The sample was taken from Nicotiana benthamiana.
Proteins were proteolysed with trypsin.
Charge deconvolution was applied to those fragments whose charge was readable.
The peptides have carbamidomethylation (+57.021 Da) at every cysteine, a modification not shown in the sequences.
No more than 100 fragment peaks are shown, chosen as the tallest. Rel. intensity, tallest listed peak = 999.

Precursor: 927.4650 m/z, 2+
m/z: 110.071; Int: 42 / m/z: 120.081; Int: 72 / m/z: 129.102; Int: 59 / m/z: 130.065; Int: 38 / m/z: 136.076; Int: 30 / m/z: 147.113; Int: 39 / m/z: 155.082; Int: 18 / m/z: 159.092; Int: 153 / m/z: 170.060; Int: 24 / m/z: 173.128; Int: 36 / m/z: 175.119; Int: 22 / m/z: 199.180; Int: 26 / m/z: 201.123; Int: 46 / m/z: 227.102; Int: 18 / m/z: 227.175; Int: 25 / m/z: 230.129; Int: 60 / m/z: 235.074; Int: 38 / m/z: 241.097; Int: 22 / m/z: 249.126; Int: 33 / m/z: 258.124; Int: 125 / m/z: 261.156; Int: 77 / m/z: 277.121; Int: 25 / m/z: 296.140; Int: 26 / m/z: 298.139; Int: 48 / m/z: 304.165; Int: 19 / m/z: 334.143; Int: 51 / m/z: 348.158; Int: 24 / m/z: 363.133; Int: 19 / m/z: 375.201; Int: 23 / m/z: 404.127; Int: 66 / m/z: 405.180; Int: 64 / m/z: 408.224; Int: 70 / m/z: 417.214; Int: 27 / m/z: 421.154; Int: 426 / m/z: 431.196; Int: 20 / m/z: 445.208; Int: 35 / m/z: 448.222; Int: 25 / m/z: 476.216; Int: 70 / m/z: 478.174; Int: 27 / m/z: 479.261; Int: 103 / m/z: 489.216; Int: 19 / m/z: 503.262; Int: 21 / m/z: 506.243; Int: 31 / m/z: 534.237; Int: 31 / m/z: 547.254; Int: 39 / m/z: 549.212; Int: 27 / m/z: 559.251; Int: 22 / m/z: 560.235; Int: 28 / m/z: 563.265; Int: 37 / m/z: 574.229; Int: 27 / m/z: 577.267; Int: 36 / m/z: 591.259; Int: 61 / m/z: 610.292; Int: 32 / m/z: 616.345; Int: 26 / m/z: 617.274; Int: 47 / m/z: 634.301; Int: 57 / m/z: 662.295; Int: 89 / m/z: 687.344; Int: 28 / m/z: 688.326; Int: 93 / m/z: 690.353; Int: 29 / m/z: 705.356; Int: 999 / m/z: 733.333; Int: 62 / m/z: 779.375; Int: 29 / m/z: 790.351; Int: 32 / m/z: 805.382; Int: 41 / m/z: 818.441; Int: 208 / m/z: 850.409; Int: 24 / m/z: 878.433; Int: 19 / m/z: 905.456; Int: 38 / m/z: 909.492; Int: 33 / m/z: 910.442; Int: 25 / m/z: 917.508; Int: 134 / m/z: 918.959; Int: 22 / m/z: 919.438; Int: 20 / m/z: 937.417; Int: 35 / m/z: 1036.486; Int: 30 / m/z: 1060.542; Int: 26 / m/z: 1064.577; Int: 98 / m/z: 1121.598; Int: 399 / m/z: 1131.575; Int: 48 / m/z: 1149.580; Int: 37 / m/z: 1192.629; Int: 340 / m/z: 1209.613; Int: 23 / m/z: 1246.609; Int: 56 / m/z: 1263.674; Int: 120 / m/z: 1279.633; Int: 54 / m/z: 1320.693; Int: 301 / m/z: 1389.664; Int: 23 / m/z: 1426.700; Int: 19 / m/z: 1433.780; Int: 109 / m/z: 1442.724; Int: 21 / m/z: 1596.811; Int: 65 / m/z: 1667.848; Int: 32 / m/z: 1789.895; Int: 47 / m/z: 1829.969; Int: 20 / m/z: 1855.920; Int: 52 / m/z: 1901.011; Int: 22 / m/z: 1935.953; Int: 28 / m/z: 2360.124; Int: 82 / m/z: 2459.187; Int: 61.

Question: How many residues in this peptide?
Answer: The peptide has 17 residues.

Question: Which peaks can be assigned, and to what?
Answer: 147.113 (y1) | 261.156 (y2) | 408.224 (y3) | 479.261 (y4) | 705.356 (y6) | 818.441 (y7) | 917.508 (y8) | 1064.577 (y9) | 1121.598 (y10) | 1192.629 (y11) | 1263.674 (y12) | 1320.693 (y13) | 1433.780 (y14) | 1596.811 (y15) | 1667.848 (y16) | 258.124 (b2) | 421.154 (b3) | 534.237 (b4) | 591.259 (b5) | 662.295 (b6) | 733.333 (b7) | 790.351 (b8) | 937.417 (b9) | 1036.486 (b10) | 1149.580 (b11) | 129.102 (y1-H2O) | 687.344 (y6-H2O) | 688.326 (y6-NH3) | 230.129 (a2) | 506.243 (a4) | 563.265 (a5) | 634.301 (a6) | 918.959 (precursor-NH3^2) | 227.102 (int PE) | 235.074 (int AM(diox)) | 249.126 (int M(diox)L-CO) | 277.121 (int M(diox)L) | 298.139 (int PEA) | 304.165 (int GFV) | 334.143 (int M(diox)LG) | 348.158 (int AM(diox)L) | 375.201 (int AGFV) | 405.180 (int AM(diox)LG) | 445.208 (int PEAF) | 559.251 (int PEAFN) | 120.081 (imm. F) | 159.092 (imm. W)

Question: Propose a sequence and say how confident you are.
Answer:
#1 WAM(diox)LGAAGFVIPEAFNK, 90%

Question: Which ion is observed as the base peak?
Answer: m/z 705.356 is y6: the last 6 residues (PEAFNK), charge 1+.